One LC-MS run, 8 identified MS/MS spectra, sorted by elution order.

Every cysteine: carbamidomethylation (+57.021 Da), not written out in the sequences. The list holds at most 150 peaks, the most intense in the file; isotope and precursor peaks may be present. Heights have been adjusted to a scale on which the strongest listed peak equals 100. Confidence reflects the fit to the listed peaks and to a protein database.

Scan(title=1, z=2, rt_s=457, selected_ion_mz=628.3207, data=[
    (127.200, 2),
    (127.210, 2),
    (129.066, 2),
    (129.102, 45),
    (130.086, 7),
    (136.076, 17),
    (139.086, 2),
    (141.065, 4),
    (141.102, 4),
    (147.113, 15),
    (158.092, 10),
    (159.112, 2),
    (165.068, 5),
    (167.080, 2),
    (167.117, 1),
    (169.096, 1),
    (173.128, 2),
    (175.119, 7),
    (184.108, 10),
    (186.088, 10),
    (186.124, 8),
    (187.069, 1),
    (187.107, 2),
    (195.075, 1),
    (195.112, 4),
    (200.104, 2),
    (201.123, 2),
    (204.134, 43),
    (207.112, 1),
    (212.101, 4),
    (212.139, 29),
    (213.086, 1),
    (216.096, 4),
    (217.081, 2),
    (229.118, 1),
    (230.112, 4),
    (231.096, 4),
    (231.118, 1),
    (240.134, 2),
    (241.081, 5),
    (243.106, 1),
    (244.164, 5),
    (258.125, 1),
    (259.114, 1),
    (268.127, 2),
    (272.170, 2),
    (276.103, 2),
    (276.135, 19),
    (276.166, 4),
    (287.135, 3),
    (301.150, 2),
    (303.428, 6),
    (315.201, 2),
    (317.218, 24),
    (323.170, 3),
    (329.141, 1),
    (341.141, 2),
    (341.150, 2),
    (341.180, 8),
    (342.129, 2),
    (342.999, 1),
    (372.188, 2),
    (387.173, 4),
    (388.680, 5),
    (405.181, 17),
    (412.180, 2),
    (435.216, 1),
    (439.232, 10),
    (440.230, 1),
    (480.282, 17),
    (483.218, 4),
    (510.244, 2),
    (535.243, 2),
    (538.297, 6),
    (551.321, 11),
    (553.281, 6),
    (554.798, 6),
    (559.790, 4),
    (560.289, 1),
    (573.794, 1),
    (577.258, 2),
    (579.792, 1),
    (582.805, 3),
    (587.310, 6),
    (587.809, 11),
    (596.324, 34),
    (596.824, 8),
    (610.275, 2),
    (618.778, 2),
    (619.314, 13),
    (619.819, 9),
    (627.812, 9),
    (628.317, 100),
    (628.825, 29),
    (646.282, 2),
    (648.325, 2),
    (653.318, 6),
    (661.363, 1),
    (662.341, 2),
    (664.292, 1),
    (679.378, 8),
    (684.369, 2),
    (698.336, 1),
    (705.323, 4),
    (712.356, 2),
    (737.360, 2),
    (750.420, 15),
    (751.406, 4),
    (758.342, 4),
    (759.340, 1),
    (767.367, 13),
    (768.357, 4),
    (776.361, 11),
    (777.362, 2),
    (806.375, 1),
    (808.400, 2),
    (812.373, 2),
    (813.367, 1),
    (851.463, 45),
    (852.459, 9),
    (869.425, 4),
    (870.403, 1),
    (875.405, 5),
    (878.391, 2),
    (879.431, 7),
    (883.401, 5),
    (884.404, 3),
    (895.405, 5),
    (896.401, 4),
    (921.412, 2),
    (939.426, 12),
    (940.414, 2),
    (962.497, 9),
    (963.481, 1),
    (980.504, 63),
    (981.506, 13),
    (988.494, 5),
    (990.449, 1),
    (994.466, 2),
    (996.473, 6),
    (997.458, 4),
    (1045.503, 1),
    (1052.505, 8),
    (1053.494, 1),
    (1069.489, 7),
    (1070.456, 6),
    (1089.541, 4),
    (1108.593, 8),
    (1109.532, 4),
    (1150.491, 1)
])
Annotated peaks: y1 +K (147.113), y2 +G (204.134), y3 +L (317.218), y4 +Y (480.282), y5 +A (551.321), y5++ (276.166), y6 +Q (679.378), y7 +A (750.420), y8 +T (851.463), y9 +E (980.504), y10 +K (1108.593), y10++ (554.798), b2 +M[Oxidation]K (276.135), b3 +E (405.181), b5 +TA (577.258), b6 +Q (705.323), b7 +A (776.361), b7++ (388.680), b8 +Y (939.426), b9 +L (1052.505), b10 +G (1109.532), y1-H2O (129.102), y1-NH3 (130.086), y2-H2O (186.124), y2-NH3 (187.107), y9-H2O (962.497), y9-NH3 (963.481), b2-CH4SO (212.139), b2-H2O (258.125), b2-NH3 (259.114), b3-CH4SO (341.180), b3-H2O (387.173), b7-H2O (758.342), b8-H2O (921.412), precursor-CH4SO++ (596.324), precursor-H2O++ (619.314), int. AQ (200.104), int. ET-H2O (213.086), int. ET (231.096), int. TAQ (301.150), int. TAQA (372.188), imm(Y) (136.076), precursor-CH4SO++ isotope (596.824), precursor-H2O++ isotope (619.819), b7-H2O isotope (759.340), b7 isotope (777.362), y8 isotope (852.459), y9 isotope (981.506)
Best hit: M[Oxidation]KETAQAYLGK
Reliability: 0.99
Protein: Heat shock cognate 71 kDa protein (Hspa8, A0A2B4S907)

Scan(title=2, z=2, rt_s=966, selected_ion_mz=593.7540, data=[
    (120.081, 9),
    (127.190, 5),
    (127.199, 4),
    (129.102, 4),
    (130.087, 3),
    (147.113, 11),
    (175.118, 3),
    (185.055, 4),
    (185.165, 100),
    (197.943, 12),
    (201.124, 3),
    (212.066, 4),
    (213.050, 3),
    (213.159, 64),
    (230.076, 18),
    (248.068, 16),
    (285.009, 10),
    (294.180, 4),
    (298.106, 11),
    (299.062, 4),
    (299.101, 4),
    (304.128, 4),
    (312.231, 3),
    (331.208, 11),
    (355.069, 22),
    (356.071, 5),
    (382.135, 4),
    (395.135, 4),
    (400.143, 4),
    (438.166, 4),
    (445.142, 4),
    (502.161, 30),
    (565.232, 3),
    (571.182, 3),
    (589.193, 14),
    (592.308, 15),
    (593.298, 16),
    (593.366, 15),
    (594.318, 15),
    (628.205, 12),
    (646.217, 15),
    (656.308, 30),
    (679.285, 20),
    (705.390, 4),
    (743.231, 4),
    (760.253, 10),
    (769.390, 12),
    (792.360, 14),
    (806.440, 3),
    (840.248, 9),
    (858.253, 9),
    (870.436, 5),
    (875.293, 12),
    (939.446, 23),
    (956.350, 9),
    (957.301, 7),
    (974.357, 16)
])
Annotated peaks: y1 +R (175.118), y4 +TCE (565.232), y5 +N (679.285), y6 +I (792.360), b2 +SC (248.068), b3 +F (395.135), imm(F) (120.081)
Best hit: SCFINTCER
Reliability: 0.90

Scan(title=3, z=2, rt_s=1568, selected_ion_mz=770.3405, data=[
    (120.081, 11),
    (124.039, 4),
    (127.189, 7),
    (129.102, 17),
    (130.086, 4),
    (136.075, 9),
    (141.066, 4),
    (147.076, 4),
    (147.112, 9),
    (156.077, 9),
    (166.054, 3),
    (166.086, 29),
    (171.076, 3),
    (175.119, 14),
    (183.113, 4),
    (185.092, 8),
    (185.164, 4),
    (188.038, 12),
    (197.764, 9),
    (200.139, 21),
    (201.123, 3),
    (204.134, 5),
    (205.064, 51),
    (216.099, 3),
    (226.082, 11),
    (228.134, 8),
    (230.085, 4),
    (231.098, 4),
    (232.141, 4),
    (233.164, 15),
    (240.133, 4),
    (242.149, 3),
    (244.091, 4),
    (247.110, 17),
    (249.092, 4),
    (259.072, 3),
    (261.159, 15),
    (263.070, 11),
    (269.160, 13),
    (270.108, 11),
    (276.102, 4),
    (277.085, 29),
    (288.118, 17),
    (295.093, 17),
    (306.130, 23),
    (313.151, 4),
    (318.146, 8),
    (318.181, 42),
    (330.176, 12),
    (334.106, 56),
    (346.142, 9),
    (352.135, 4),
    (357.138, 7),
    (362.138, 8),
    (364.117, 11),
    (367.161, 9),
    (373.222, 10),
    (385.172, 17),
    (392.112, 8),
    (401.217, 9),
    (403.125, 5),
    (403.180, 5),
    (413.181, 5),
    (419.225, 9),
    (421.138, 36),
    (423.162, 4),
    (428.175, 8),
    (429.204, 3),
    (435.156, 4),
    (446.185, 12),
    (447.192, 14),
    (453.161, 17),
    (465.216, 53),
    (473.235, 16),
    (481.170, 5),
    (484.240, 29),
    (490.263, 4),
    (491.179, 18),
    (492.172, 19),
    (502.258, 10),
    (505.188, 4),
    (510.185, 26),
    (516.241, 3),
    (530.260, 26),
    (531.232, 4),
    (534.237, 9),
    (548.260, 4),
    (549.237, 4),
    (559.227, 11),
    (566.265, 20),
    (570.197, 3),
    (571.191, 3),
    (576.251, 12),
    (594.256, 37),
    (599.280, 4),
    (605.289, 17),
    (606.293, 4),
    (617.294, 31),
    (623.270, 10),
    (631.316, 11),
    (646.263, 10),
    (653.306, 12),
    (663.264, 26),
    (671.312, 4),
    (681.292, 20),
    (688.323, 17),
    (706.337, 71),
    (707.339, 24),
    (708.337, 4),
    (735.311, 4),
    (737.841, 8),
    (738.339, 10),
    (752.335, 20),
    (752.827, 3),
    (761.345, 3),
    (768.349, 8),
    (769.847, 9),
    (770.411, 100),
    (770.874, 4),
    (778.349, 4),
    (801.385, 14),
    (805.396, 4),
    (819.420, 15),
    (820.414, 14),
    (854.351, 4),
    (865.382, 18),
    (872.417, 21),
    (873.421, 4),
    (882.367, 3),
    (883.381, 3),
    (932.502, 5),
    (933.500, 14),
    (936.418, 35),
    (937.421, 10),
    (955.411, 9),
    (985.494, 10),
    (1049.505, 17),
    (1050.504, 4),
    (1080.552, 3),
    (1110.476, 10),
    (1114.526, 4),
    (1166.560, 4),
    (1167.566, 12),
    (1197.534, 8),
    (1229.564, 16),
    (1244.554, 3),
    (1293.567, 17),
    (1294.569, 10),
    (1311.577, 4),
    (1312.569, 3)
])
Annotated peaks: y1 +R (175.119), y5 (631.316), y6 +M[Oxidation] (778.349), y7 +S (865.382), y8 +A (936.418), y9 +I (1049.505), y11 +DE (1293.567), b2 +VM[Oxidation] (247.110), b3 +D (362.138), b4 +E (491.179), y7-CH4SO (801.385), y8-CH4SO (872.417), b2-CH4SO (183.113), precursor-CH4SO++ (738.339), y8-CH4SO isotope (873.421), y8 isotope (937.421), y9 isotope (1050.504), y11 isotope (1294.569)
Best hit: VM[Oxidation]DEIASM[Oxidation]ENNVR
Reliability: 0.90
Protein: Tektin (TEKT1, A0A2B4SW22)

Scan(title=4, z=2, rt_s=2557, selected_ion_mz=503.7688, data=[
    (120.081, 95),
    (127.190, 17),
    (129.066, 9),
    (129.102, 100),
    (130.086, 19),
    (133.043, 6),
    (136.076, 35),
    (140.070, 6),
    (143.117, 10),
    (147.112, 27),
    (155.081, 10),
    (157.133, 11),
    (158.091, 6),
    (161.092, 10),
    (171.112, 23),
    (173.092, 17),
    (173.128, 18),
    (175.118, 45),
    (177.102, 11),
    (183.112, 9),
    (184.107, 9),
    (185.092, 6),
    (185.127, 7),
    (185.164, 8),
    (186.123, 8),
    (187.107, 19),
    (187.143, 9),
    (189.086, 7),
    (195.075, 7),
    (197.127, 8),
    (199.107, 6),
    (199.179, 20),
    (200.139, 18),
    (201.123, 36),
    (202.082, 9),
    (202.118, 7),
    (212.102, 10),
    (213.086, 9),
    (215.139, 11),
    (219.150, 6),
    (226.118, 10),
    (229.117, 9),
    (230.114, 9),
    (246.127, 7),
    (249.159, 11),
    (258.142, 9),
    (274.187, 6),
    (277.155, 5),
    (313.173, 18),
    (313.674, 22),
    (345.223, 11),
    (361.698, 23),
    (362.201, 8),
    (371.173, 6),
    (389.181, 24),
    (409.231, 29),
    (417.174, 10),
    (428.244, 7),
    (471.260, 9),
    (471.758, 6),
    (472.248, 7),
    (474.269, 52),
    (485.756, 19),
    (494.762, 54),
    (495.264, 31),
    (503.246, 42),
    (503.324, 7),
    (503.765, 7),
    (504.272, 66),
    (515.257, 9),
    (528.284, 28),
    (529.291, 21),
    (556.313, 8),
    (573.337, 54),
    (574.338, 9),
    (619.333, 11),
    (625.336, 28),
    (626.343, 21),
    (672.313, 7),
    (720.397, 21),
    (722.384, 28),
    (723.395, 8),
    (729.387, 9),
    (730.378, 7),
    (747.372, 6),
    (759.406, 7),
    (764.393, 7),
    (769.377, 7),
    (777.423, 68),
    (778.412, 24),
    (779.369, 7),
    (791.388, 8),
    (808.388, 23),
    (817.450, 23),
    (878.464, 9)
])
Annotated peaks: y1 +R (175.118), y3 +VA (345.223), y4 +E (474.269), y5 +V (573.337), y6 +F (720.397), y7 +G (777.423), y8 +T (878.464), b2 +QT (230.114), y1-NH3 (158.091), y5-NH3 (556.313), y7-H2O (759.406), b2-H2O (212.102), b2-NH3 (213.086), b4-NH3 (417.174), b5-H2O (515.257), a2 (202.118), precursor-H2O++ (494.762), precursor++ (503.765), imm(F) (120.081), precursor-H2O++ isotope (495.264), y5 isotope (574.338)
Best hit: QTGFVEVAR
Reliability: 0.99
Protein: Ankyrin-3 (Ank3, A0A2B4SBY2)

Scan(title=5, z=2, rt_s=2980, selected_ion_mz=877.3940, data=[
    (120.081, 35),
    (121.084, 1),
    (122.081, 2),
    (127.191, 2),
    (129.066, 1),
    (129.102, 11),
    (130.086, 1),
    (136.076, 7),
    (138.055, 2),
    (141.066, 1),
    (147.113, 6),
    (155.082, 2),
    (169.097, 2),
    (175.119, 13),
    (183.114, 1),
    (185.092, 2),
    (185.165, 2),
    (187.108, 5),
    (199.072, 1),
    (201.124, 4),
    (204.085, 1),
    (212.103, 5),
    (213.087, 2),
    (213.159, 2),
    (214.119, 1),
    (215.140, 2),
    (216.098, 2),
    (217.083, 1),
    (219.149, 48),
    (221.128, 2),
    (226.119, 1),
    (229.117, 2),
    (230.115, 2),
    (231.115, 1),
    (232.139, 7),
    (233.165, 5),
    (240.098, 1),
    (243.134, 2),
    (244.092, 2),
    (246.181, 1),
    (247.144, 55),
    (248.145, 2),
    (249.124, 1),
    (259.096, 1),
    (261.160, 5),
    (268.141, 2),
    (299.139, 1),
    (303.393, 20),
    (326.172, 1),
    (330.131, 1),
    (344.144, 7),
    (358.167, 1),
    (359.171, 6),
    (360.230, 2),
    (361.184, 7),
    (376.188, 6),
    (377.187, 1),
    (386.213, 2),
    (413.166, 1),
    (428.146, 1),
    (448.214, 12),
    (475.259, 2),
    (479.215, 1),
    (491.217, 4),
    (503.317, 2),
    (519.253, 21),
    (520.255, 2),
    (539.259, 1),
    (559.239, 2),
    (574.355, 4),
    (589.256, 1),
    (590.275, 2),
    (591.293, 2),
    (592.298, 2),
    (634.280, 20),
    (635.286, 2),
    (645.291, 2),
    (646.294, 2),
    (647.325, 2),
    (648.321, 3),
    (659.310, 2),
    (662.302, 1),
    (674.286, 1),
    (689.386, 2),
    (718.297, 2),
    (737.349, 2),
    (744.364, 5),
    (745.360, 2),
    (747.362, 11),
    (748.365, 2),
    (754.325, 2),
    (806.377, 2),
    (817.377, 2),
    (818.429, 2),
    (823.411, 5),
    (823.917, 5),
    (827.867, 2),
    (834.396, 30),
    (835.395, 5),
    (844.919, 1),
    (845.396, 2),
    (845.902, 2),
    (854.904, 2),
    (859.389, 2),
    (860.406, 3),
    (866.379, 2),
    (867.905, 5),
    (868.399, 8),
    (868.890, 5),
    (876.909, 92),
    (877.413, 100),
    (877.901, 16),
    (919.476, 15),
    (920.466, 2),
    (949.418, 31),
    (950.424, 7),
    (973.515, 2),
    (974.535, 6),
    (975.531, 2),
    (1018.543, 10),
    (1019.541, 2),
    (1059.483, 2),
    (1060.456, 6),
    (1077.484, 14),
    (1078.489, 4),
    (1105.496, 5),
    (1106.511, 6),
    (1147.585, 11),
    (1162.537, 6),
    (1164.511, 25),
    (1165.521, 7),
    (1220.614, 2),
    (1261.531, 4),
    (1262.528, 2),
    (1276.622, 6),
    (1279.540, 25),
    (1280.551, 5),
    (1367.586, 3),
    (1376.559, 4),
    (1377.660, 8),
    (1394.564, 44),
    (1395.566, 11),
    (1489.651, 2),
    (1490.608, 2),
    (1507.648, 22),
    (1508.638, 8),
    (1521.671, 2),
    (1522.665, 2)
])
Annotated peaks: y1 +R (175.119), y3 +GE (361.184), y4 +S (448.214), y5 +A (519.253), y6 +D (634.280), y7 +L (747.362), y8 +S (834.396), y9 +D (949.418), y10 +Q (1077.484), y11 +S (1164.511), y12 +D (1279.540), y13 +D (1394.564), y14 +L (1507.648), y14++ (754.325), y15++ +F (827.867), b2 +VF (247.144), b3 +L (360.230), b4 +D (475.259), b5 +D (590.275), y8-NH3 (817.377), y10-H2O (1059.483), y10-NH3 (1060.456), y12-H2O (1261.531), y14-H2O (1489.651), y14-NH3 (1490.608), b6-H2O (659.310), a2 (219.149), precursor-H2O++ (868.399), precursor-NH3++ (868.890), int. SL-H2O (183.114), int. SL (201.124), int. SQ (216.098), int. LD (229.117), int. FL-CO (233.165), int. QD (244.092), int. FL (261.160), int. LDD (344.144), int. FLD (376.188), int. FLDD (491.217), imm(F) (120.081), imm(F) isotope (121.084), b2 isotope (248.145), y5 isotope (520.255), y6 isotope (635.286), y7 isotope (748.365), y8 isotope (835.395), y9 isotope (950.424), y10 isotope (1078.489), y11 isotope (1165.521), y12-H2O isotope (1262.528), y12 isotope (1280.551), y13 isotope (1395.566)
Best hit: VFLDDSQDSLDASGER
Reliability: 0.99
Protein: Alpha-adducin (Add1, A0A2B4S070)

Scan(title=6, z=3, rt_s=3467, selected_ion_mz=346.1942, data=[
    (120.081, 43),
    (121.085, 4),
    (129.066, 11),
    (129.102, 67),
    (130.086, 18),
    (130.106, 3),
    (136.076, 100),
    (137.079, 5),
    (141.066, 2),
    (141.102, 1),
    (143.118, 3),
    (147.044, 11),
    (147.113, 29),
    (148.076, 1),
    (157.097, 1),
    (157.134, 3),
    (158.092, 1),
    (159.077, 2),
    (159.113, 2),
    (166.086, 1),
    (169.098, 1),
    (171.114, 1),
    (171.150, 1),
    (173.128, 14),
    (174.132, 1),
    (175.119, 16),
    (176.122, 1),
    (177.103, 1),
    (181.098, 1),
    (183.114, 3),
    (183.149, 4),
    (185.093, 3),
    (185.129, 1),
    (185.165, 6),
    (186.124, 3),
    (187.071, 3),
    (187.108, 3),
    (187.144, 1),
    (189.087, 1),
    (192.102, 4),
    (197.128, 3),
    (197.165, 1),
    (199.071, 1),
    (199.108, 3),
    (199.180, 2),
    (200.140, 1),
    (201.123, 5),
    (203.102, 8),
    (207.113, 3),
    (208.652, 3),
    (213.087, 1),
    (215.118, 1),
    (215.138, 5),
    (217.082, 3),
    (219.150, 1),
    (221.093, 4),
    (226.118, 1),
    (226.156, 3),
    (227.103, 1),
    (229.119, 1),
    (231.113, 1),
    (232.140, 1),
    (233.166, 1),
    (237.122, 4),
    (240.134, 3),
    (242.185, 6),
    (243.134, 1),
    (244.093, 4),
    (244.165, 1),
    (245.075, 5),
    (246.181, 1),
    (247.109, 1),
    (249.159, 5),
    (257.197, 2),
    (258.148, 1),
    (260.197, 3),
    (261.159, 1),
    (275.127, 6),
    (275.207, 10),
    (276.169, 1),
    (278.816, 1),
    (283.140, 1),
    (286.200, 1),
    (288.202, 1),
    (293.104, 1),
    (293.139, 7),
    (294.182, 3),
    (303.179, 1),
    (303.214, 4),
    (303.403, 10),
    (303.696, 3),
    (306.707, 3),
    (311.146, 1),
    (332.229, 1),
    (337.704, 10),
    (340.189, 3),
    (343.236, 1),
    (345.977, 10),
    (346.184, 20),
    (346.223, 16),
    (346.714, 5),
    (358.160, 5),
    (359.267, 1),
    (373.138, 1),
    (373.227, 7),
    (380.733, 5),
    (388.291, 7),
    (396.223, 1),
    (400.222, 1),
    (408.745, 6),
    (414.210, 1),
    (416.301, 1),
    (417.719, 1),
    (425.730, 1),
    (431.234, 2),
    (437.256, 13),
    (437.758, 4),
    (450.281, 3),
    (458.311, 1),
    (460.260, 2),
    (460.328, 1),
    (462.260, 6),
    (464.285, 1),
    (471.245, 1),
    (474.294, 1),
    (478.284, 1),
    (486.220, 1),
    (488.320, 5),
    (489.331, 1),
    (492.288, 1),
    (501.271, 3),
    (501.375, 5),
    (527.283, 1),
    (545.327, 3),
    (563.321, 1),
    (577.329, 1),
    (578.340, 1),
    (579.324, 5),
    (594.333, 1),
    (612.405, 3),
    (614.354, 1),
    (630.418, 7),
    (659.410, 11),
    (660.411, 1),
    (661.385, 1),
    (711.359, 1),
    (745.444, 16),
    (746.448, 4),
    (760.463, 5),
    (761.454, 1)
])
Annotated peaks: y1 +K (147.113), y2 +K (275.207), y3 +L (388.291), y4 +L (501.375), y5 +E (630.418), y6 +D (745.444), y6++ (373.227), y7++ +A (408.745), y8++ +G (437.256), b2 +YG (221.093), y1-H2O (129.102), y1-NH3 (130.086), y2-H2O (257.197), y5-H2O (612.405), y5-H2O++ (306.707), precursor-H2O+++ (340.189), int. GAD (244.093), int. DEL (358.160), int. GADE (373.138), int. DELL (471.245), imm(Y) (136.076), y1-H2O isotope (130.106), imm(Y) isotope (137.079), y8++ isotope (437.758), y6 isotope (746.448)
Best hit: YGADELLKK
Reliability: 0.99
Protein: Actin-related protein 2/3 complex subunit 2 (Arpc2, A0A2B4SEX2)

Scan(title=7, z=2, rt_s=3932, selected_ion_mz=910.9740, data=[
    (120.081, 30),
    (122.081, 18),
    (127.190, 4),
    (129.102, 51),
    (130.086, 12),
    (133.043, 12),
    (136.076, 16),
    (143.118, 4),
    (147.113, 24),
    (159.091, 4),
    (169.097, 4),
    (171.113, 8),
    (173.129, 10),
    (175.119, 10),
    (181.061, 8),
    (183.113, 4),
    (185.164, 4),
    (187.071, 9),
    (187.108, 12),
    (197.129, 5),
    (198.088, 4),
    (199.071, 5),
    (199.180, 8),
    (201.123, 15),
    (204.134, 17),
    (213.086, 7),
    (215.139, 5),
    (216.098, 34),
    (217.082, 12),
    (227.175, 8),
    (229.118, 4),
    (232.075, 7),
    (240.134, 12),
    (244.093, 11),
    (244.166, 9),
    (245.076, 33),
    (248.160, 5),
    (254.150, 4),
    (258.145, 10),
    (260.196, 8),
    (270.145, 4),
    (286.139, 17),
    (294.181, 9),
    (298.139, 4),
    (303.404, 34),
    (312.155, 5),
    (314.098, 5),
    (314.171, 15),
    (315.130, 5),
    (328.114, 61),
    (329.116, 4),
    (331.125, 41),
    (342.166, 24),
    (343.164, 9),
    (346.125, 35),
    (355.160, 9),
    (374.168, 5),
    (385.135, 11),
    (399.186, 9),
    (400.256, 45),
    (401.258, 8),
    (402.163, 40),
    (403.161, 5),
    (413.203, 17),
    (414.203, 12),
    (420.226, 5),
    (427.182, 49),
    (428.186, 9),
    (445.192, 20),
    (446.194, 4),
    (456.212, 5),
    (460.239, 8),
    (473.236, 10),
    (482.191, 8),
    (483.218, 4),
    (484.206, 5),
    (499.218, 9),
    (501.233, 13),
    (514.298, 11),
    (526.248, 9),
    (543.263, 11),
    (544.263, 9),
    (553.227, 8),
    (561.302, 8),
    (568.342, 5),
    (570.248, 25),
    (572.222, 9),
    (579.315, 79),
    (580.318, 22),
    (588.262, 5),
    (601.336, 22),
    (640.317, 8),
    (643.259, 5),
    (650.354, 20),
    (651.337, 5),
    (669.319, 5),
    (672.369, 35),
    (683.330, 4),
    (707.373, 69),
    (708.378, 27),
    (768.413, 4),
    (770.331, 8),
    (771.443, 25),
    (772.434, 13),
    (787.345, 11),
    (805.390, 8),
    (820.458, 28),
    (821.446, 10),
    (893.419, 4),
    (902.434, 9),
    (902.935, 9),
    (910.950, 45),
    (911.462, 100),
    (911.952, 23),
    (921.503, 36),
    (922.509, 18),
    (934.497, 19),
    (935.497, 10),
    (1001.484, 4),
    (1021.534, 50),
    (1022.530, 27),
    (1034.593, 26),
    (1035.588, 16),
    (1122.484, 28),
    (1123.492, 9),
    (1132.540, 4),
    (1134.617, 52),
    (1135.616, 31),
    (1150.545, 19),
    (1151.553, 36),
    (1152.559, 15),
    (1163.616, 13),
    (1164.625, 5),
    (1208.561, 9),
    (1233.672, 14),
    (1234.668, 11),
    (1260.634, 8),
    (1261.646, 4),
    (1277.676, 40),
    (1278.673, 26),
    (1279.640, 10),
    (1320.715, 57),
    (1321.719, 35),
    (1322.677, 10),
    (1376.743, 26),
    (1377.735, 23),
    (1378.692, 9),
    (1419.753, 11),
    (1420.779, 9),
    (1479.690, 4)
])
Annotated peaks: y1 +K (147.113), y2 +G (204.134), y4 +PV (400.256), y5 +N (514.298), y6 +S (601.336), y7 +A (672.369), y8 +V (771.443), y9 +Y (934.497), y10 +S (1021.534), y11 +I (1134.617), y12 +V (1233.672), y13 +S (1320.715), b2 +SQ (216.098), b3 +D (331.125), b4 +A (402.163), b5 +V (501.233), b6 +S (588.262), y1-H2O (129.102), y1-NH3 (130.086), y2-NH3 (187.108), b2-H2O (198.088), b2-NH3 (199.071), b3-NH3 (314.098), b4-NH3 (385.135), b5-H2O (483.218), b5-NH3 (484.206), b6-H2O (570.248), b7-H2O (669.319), b11-NH3 (1132.540), a4 (374.168), a5 (473.236), int. AVS-H2O (240.134), int. PVG (254.150), int. AVS (258.145), int. DAV (286.139), int. QDA (315.130), imm(Y) (136.076), y4 isotope (401.258), y9 isotope (935.497), y10 isotope (1022.530), y11 isotope (1135.616), y12 isotope (1234.668), y13 isotope (1321.719)
Best hit: SQDAVSVISYVASNPVGK
Reliability: 0.99
Protein: glutamyl aminopeptidase (ENPEP, A0A2B4RY61)

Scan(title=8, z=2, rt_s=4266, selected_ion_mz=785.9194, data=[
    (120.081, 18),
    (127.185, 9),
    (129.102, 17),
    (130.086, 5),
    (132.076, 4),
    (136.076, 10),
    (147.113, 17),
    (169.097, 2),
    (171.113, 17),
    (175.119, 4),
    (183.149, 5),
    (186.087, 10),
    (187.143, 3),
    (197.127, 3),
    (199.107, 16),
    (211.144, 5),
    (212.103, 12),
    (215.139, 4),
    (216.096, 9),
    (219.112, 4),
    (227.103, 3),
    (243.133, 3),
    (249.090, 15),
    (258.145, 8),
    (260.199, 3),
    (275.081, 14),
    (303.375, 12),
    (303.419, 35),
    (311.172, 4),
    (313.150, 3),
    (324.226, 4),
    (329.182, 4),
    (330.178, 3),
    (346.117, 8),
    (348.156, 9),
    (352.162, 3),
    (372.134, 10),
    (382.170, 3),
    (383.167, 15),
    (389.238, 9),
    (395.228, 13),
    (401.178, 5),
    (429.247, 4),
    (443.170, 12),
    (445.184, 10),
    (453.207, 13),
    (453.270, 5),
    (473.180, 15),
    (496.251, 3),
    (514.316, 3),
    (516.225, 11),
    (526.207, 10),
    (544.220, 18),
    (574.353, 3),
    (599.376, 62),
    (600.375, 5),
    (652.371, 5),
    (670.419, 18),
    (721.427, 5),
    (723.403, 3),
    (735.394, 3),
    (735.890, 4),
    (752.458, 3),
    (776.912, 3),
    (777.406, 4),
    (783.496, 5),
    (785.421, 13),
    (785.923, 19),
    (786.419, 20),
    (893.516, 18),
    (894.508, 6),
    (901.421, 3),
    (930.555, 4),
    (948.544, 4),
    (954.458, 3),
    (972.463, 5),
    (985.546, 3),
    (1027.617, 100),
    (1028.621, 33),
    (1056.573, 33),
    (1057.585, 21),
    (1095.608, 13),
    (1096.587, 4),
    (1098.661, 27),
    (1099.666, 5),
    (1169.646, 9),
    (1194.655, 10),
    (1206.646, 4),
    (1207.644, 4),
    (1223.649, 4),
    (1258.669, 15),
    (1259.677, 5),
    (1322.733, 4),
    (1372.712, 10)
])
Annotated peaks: y1 +K (147.113), y2 +L (260.199), y6 (574.353), y7 +F (721.427), y9 +NL (948.544), y10 +F (1095.608), y11 +Q (1223.649), y12 +V (1322.733), b2 +M[Oxidation]T (249.090), b3 +V (348.156), y1-H2O (129.102), y1-NH3 (130.086), y9-H2O (930.555), y11-NH3 (1206.646), precursor-H2O++ (776.912), precursor-NH3++ (777.406), imm(F) (120.081), y11-NH3 isotope (1207.644)
Best hit: M[Oxidation]TVQFNLFGGTVLK
Reliability: 0.90
Likely also present: ANNTIYGLAASVFTK [z=2] - b2 (186.087), y3 (395.228), b4 (401.178), y7 (723.403), y10 (1056.573), y11 (1169.646)

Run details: Organism of origin: Stylophora pistillata. Sample conditions: material: whole body tissue; treatment: seawater pCO2 ~480 ppm (control); time: 62 days; medium: seawater at 28 C; method: Q Exactive HF, label-free. Digestion enzyme: trypsin. Dissociation method: HCD.